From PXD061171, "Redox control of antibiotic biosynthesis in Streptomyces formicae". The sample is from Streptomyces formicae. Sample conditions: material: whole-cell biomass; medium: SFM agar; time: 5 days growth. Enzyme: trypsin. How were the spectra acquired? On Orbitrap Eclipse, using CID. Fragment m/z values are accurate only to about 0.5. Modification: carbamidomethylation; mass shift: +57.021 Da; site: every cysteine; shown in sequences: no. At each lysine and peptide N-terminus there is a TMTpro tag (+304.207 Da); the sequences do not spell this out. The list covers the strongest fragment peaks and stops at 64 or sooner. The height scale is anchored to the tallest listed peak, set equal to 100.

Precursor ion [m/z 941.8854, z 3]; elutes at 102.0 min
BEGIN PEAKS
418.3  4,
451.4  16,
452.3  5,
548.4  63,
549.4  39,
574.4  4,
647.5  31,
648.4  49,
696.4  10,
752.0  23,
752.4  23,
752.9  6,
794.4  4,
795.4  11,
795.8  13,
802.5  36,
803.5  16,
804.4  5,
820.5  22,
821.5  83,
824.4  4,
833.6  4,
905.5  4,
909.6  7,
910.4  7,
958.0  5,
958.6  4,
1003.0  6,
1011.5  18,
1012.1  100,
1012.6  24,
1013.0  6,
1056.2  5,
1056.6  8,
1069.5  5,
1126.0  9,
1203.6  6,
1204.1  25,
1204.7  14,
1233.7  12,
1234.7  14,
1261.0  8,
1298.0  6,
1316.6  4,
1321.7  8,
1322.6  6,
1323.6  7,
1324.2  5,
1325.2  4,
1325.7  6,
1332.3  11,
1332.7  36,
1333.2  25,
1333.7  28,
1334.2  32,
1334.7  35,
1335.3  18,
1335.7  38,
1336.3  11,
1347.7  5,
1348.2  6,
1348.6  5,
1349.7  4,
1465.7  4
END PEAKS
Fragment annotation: {"b_1": 418.3, "b_3": 574.4, "y_7-NH3": 696.4, "y_15++": 752.0, "b_5": 802.5, "b_5 M+1": 803.5, "b_16++": 958.0, "y_20++": 1011.5, "b_18++": 1056.2, "y_22++": 1126.0, "y_24++": 1204.1, "y_13": 1233.7, "b_10": 1321.7, "b_10 M+1": 1322.6}
Top candidate: LGVLDFGTVDRLPGGLPVPIGASLR - 0.90
Modifications: only the fixed ones
Elemental formula: C123[13C]7H216N32[15N]2O35
Matched intensity: 17%
Bonds covered: 7 of 24
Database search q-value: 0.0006
Source protein: Ubiquinone biosynthesis monooxygenase UbiB (KY5_5313c, A0A291QF47)
Location: 299-323
Protein's organism: Streptomyces formicae
Neutral mass: 2822.634 Da
Residues whose order the peaks leave open: G2-V3, L4-D5, F6-D10, R11-L12, P13-L16, P17-V18, P19-R25